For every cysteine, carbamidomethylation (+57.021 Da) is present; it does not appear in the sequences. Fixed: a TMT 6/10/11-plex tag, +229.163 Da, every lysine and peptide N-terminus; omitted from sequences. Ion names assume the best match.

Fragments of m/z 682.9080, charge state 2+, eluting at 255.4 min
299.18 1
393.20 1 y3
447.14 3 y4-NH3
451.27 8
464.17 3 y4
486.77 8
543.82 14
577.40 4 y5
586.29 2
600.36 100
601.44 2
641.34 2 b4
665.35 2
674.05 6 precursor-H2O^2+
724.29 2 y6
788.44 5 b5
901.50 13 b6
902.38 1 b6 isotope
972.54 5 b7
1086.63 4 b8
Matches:
#1 LNLAFIANLF	confident, 99%
Modifications: only the fixed ones; Calculated monoisotopic mass: 1363.8067 Da; Precursor error: -3.8 ppm; Bonds covered: 5 of 9; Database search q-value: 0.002; Precursor neutral mass: 1363.801 Da; Stretches of unproven order: L1-A4, L9-F10

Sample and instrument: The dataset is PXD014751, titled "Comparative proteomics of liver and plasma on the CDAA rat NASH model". Species sampled: Rattus norvegicus. enzyme=trypsin. Fragmentation was carried out by CID, with Orbitrap Fusion Lumos as the instrument. Fragment m/z values are accurate only to about 0.5.